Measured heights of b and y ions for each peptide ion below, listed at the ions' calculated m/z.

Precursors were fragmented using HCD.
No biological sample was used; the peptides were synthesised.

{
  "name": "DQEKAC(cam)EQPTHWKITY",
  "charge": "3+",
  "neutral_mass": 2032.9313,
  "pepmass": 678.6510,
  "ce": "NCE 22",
  "msms": [[182.081, 33, "y1"], [283.129, 100, "y2"], [523.277, 67, "y8++"], [767.361, 33, "y12++"], [819.870, 33, "b13++"], [876.412, 67, "b14++"]]
}

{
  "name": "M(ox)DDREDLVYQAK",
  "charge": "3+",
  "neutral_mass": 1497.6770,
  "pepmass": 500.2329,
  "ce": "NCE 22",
  "msms": [[147.113, 3, "y1"], [218.150, 5, "y2"], [255.140, 7, "y4++"], [263.070, 4, "b2"], [304.674, 15, "y5++"], [332.124, 2, "b5++"], [346.208, 6, "y3"], [361.216, 4, "y6++"], [389.637, 27, "b6++"], [446.179, 26, "b7++"], [495.713, 14, "b8++"], [509.272, 100, "y4"], [561.301, 3, "y9++"], [577.245, 1, "b9++"], [608.340, 47, "y5"], [618.815, 18, "y10++"], [641.274, 1, "b10++"], [663.240, 2, "b5"], [676.328, 27, "y11++"], [721.424, 9, "y6"], [778.267, 23, "b6"], [836.451, 1, "y7"], [891.351, 33, "b7"], [990.420, 5, "b8"]]
}

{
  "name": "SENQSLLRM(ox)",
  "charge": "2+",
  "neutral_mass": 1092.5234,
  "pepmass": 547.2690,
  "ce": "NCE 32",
  "msms": [[166.053, 54, "y1"], [217.082, 61, "b2"], [322.154, 41, "y2"], [331.125, 14, "b3"], [435.238, 45, "y3"], [439.232, 2, "y7++"], [459.183, 4, "b4"], [548.323, 45, "y4"], [635.354, 100, "y5"], [763.413, 33, "y6"], [877.456, 38, "y7"], [928.485, 7, "b8"]]
}

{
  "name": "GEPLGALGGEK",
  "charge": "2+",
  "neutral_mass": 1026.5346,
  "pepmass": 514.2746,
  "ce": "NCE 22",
  "msms": [[187.071, 6, "b2"], [284.124, 1, "b3"], [397.208, 1, "b4"], [421.243, 100, "y9++"], [631.341, 9, "y7"], [744.425, 2, "y8"], [841.478, 13, "y9"]]
}

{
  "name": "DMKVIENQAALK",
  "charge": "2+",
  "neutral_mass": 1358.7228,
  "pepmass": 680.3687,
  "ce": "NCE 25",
  "msms": [[147.113, 16, "y1"], [247.075, 6, "b2"], [260.197, 17, "y2"], [331.234, 12, "y3"], [375.170, 29, "b3"], [387.211, 2, "y7++"], [402.271, 7, "y4"], [474.238, 86, "b4"], [479.737, 3, "b8++"], [515.255, 6, "b9++"], [530.330, 4, "y5"], [550.774, 5, "b10++"], [557.335, 88, "y10++"], [587.322, 25, "b5"], [622.855, 98, "y11++"], [644.373, 25, "y6"], [716.365, 10, "b6"], [773.415, 46, "y7"], [830.408, 1, "b7"], [886.499, 100, "y8"], [958.466, 1, "b8"], [985.568, 68, "y9"], [1029.503, 3, "b9"], [1100.541, 8, "b10"], [1113.663, 6, "y10"], [1213.625, 6, "b11"]]
}

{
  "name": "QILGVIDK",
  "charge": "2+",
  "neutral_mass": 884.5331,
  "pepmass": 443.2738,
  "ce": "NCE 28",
  "msms": [[147.113, 19, "y1"], [242.150, 11, "b2"], [262.140, 35, "y2"], [322.703, 28, "y6++"], [355.234, 2, "b3"], [375.224, 41, "y3"], [474.292, 14, "y4"], [531.314, 100, "y5"], [644.398, 91, "y6"], [739.435, 2, "b7"], [757.482, 5, "y7"]]
}